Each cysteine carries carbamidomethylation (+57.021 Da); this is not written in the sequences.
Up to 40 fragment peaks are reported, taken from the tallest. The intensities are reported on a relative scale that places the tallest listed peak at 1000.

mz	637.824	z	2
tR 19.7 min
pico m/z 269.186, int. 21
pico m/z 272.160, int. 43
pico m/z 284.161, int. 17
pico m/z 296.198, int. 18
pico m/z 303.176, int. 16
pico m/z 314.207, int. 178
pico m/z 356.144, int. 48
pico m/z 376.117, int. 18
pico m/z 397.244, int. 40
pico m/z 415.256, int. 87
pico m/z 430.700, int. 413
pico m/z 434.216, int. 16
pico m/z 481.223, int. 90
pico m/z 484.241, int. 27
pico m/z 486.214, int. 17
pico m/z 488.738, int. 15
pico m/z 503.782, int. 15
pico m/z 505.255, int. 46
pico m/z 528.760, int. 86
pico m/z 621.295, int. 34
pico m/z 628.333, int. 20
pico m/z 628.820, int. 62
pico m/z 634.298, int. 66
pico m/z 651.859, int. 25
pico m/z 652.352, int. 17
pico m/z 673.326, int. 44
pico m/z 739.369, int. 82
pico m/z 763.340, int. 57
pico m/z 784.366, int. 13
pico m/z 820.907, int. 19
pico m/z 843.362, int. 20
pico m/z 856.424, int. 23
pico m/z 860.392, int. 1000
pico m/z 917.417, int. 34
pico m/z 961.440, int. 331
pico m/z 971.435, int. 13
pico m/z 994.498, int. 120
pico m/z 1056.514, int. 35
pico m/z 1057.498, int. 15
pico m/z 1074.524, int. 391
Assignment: TVLTPEEAMQR
Estimated confidence: confident, 99%
Modified residues: none; Molecular formula: C53H91N15O19S; Explained intensity: 83%; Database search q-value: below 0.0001; Protein: RNA methyltransferase, TrmH family (MXAN_2082, Q1DAL2); Precursor neutral mass: 1273.633 Da; Residues whose order the peaks leave open: T1-V2, Q10-R11
Fragment matches:
pico m/z 269.186, int. 21 ?
pico m/z 272.160, int. 43 ?
pico m/z 284.161, int. 17 ?
pico m/z 296.198, int. 18 b3-H2O
pico m/z 303.176, int. 16 y2
pico m/z 314.207, int. 178 b3
pico m/z 356.144, int. 48 int(PEE)
pico m/z 376.117, int. 18 ?
pico m/z 397.244, int. 40 b4-H2O
pico m/z 415.256, int. 87 b4
pico m/z 430.700, int. 413 y7++
pico m/z 434.216, int. 16 y3
pico m/z 481.223, int. 90 y8++
pico m/z 484.241, int. 27 ?
pico m/z 486.214, int. 17 ?
pico m/z 488.738, int. 15 ?
pico m/z 503.782, int. 15 ?
pico m/z 505.255, int. 46 y4
pico m/z 528.760, int. 86 y9-H2O++
pico m/z 621.295, int. 34 ?
pico m/z 628.333, int. 20 ?
pico m/z 628.820, int. 62 prec-H2O++
pico m/z 634.298, int. 66 y5
pico m/z 651.859, int. 25 ?
pico m/z 652.352, int. 17 ?
pico m/z 673.326, int. 44 ?
pico m/z 739.369, int. 82 ?
pico m/z 763.340, int. 57 y6
pico m/z 784.366, int. 13 ?
pico m/z 820.907, int. 19 ?
pico m/z 843.362, int. 20 y7-NH3
pico m/z 856.424, int. 23 ?
pico m/z 860.392, int. 1000 y7
pico m/z 917.417, int. 34 ?
pico m/z 961.440, int. 331 y8
pico m/z 971.435, int. 13 ?
pico m/z 994.498, int. 120 ?
pico m/z 1056.514, int. 35 y9-H2O
pico m/z 1057.498, int. 15 y9-NH3
pico m/z 1074.524, int. 391 y9

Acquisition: This one is from Myxococcus xanthus DK 1622. Sample details: strain: DK1622 background; material: cells. Proteins were cut into peptides with trypsin. Mass spectrometer: Orbitrap Exploris 480. Fragmentation method: HCD.